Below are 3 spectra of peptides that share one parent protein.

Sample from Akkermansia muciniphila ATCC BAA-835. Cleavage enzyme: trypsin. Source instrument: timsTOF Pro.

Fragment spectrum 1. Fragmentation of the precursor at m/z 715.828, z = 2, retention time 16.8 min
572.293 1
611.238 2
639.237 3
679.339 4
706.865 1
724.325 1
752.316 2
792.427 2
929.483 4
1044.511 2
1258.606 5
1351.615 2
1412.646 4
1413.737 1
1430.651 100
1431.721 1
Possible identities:
1. GDDVDHLEFLDR, probability 99%
Labelled peaks: 572.293 (y(9)++) | 611.238 (a(6)) | 639.237 (b(6)) | 679.339 (y(5)) | 724.325 (a(7)) | 752.316 (b(7)) | 792.427 (y(6)) | 929.483 (y(7)) | 1044.511 (y(8)) | 1258.606 (y(10)) | 1430.651 (precursor)

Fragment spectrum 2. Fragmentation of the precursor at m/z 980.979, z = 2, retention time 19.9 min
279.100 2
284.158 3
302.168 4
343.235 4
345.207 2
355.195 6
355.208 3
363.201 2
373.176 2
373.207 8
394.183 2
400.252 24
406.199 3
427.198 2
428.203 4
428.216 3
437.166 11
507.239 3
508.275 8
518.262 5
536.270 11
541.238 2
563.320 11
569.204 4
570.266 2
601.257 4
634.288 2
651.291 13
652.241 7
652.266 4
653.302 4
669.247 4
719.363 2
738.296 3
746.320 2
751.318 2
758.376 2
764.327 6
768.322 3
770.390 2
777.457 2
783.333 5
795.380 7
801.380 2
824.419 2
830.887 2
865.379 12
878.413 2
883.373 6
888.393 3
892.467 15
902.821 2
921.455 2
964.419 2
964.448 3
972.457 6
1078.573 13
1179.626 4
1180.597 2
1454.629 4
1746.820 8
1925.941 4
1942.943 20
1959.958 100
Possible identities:
1. TISAYDMTVSDTLYGPVK, probability 99%
Labelled peaks: 284.158 (b(3)-H2O) | 302.168 (b(3)) | 343.235 (y(3)) | 355.195 (b(4)-H2O) | 373.207 (b(4)) | 400.252 (y(4)) | 437.166 (SAYD internal) | 508.275 (a(5)) | 518.262 (b(5)-H2O) | 536.270 (b(5)) | 563.320 (y(5)) | 651.291 (b(6)) | 764.327 (b(7)-H2O) | 777.457 (y(7)) | 865.379 (b(8)-H2O) | 883.373 (b(8)) | 892.467 (y(8)) | 921.455 (y(17)-H2O++) | 964.448 (b(9)-H2O) | 972.457 (precursor-NH3++) | 1078.573 (y(10)) | 1179.626 (y(11)) | 1746.820 (y(16))

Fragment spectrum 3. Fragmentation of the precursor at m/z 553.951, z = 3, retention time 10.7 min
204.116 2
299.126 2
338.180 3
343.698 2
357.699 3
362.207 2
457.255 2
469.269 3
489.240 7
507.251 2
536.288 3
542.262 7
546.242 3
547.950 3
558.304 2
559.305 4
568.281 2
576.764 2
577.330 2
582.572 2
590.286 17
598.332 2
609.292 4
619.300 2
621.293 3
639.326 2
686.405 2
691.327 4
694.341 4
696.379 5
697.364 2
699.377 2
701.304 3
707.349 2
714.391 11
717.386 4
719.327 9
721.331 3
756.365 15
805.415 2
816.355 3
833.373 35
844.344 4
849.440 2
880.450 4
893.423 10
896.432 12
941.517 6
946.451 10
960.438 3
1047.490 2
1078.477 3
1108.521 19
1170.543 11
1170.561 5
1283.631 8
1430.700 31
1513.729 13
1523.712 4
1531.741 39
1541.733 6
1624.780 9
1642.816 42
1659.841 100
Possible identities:
1. KTFLSHINETQADR, probability 99%
Labelled peaks: 338.180 (LSH internal) | 357.699 (b(6)++) | 362.207 (TFL internal) | 489.240 (y(4)) | 542.262 (y(9)++) | 547.950 (precursor-H2O+++) | 576.764 (y(10)-H2O++) | 577.330 (b(5)) | 590.286 (y(5)) | 696.379 (b(6)-H2O) | 697.364 (b(6)-NH3) | 714.391 (b(6)) | 719.327 (y(6)) | 816.355 (y(7)-NH3) | 833.373 (y(7)) | 941.517 (b(8)) | 946.451 (y(8)) | 1170.543 (y(10)) | 1283.631 (y(11)) | 1430.700 (y(12)) | 1513.729 (y(13)-H2O) | 1531.741 (y(13)) | 1659.841 (precursor)

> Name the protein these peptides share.
Nicotinate-nucleotide adenylyltransferase (Amuc_2124, B2UPQ5).

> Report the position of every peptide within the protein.
TISAYDMTVSDTLYGPVK (52-69), KTFLSHINETQADR (267-280), GDDVDHLEFLDR (295-306).

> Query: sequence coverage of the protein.
Covered: 44 of 462 residues = 10%.